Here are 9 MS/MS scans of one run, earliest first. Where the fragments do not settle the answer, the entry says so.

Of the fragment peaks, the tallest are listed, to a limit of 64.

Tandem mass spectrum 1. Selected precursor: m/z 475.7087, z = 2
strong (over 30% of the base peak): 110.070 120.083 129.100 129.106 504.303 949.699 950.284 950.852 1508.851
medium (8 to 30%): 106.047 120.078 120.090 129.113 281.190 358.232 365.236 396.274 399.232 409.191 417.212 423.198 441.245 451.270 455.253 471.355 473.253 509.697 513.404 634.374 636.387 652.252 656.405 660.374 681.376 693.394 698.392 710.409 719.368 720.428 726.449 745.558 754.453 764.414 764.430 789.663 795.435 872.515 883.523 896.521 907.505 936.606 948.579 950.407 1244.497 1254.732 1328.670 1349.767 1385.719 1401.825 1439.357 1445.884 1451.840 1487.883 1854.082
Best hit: no reliable match

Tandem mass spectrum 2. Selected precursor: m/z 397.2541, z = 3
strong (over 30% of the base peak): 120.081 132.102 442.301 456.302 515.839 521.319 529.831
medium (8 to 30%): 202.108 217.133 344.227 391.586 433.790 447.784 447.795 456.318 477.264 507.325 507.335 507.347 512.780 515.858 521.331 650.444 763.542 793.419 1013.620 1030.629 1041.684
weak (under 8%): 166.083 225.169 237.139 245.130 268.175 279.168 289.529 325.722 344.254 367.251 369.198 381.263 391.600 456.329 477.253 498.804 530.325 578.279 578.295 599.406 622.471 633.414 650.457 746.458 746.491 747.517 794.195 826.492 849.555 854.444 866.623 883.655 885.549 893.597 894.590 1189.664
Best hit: KRIIRPFFL - tentative
Ion assignments:
132.10: y1
279.17: y2
456.30: b7++
529.83: b8++
268.18: b2-NH3
381.26: b3-NH3
650.44: b5-NH3
325.72: b5-NH3++
746.49: b6-H2O
747.52: b6-NH3
893.60: b7-H2O
894.59: b7-NH3
447.78: b7-NH3++
521.32: b8-NH3++
391.59: p-NH3+++
367.25: int. IRP
120.08: imm F
530.33: b8++ M+1

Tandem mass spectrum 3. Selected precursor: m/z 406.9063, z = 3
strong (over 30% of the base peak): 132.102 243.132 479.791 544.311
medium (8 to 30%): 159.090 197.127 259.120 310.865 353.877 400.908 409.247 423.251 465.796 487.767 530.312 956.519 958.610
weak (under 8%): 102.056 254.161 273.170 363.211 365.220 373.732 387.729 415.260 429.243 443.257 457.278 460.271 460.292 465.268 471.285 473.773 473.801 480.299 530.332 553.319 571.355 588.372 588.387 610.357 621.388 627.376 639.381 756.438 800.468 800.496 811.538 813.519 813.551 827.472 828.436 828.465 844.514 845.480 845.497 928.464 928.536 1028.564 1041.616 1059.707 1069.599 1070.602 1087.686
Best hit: RRFKWAIEL - good
Ion assignments:
132.10: y1
460.27: b3
588.37: b4
387.73: b5++
845.50: b6
423.25: b6++
479.79: b7++
544.31: b8++
243.13: y2-H2O
443.26: b3-NH3
571.36: b4-NH3
756.44: b5-H2O
827.47: b6-H2O
828.47: b6-NH3
471.29: b7-NH3++
1069.60: b8-H2O
1070.60: b8-NH3
400.91: p-H2O+++
102.06: imm E
159.09: imm W
480.30: b7++ M+1

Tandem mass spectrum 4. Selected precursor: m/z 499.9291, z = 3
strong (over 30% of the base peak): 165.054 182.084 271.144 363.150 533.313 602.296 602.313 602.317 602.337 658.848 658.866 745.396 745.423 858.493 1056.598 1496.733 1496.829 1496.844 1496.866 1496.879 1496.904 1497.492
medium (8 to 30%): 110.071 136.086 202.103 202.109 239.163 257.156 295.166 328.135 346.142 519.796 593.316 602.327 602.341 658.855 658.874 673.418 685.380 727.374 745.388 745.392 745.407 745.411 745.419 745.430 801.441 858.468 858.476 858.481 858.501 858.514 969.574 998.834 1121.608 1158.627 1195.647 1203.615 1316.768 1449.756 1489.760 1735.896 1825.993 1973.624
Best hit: KRFTPDIPTM(ox)LY - good
Ion assignments:
182.08: y1
295.17: y2
533.31: b4
745.40: b6
858.48: b7
1056.60: b9
1203.62: b10
602.31: b10++
658.86: b11++
727.37: b6-H2O
519.80: b9-H2O++
593.32: b10-H2O++
328.14: int. PTM(ox)-H2O
346.14: int. PTM(ox)

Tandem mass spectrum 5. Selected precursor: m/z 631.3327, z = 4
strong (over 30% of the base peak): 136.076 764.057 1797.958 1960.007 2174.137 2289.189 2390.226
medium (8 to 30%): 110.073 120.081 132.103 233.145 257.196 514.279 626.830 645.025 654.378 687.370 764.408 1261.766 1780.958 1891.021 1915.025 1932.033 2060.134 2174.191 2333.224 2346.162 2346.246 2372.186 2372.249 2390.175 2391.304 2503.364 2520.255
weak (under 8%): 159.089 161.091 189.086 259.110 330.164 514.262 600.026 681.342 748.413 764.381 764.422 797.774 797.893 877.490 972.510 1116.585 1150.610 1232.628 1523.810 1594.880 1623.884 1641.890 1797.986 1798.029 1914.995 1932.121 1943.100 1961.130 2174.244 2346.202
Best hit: no peptide assigned

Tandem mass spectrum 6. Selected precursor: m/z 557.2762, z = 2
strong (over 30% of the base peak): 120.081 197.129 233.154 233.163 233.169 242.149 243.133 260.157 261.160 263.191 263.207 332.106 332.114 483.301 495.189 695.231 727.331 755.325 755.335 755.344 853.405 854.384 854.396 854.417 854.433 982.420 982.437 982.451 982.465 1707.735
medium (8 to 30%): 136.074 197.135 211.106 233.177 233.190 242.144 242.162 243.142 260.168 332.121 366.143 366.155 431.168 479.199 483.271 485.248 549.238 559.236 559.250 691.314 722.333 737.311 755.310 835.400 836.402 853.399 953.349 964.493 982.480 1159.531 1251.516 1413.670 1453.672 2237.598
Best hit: FLYSDEVQI - good
Ion assignments:
260.16: y2
853.40: y7
261.16: b2
755.33: b6
854.40: b7
982.45: b8
242.15: y2-H2O
243.13: y2-NH3
737.31: b6-H2O
233.16: a2
727.33: a6
332.11: int. SDE
120.08: imm F
136.07: imm Y

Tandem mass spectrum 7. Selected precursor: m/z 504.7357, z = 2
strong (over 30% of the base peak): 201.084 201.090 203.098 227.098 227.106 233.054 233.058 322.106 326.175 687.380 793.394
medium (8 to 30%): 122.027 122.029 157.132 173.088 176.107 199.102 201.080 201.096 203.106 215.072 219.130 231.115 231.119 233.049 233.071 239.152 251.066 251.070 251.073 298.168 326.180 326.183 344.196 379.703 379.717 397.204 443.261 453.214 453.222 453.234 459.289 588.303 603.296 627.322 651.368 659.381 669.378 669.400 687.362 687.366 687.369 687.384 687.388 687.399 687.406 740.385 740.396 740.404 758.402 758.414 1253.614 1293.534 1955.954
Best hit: FTLPEVAEC - good
Ion assignments:
122.03: y1
251.07: y2
322.11: y3
588.30: b5
687.37: b6
758.41: b7
233.06: y2-H2O
231.12: b2-H2O
344.20: b3-H2O
740.40: b7-H2O
659.38: a6
326.18: int. PEV
397.20: int. PEVA

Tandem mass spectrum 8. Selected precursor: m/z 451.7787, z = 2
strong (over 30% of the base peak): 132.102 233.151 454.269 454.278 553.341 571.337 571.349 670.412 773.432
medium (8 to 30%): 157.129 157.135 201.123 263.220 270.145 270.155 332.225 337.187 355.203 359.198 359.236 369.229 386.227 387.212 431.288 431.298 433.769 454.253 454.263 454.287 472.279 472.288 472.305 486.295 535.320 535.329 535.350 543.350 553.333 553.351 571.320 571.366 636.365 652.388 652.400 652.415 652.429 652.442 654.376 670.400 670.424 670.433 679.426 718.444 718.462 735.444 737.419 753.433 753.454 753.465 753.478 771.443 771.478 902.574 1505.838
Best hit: ALTSVVVTL - fair; alternatively ASVTLVVTL - speculative
Different peptides fit this precursor.
Ion assignments under the best match:
132.10: y1
233.15: y2
332.23: y3
431.29: y4
718.44: y7
472.28: b5
571.35: b6
670.41: b7
771.48: b8
355.20: b4-H2O
454.27: b5-H2O
553.33: b6-H2O
652.40: b7-H2O
753.45: b8-H2O
157.14: a2
543.35: a6
902.57: p

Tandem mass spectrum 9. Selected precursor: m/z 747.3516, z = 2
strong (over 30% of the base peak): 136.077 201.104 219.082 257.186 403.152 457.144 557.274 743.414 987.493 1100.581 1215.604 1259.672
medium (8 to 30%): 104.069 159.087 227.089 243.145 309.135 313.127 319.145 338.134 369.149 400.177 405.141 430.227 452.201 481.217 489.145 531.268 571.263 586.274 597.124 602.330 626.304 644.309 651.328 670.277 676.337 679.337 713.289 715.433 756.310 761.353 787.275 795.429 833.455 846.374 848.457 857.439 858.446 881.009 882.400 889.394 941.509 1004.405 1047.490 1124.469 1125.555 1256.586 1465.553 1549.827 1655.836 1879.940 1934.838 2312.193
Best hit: TPSSLDSDPLM(ox)AML - speculative; alternatively TPSSLDSDPLMAM(ox)L - speculative
Positional isomers that this scan does not fully resolve.
Ion assignments under the best match:
481.22: y4
882.40: b9-H2O

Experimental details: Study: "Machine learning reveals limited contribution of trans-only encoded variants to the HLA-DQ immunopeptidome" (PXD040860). Sample organism: Homo sapiens. Sample details: run type: fraction series; strain: IHW09004; material: HLA-homozygous B lymphoblastoid cells; medium: RPMI with 15% fetal bovine serum and sodium pyruvate; extract: HLA-DQ-bound peptides (SPVL3 antibody affinity eluate); fraction: RP-HPLC fraction 23. These are peptides measured without any protease digest. Instrument used: TripleTOF 5600.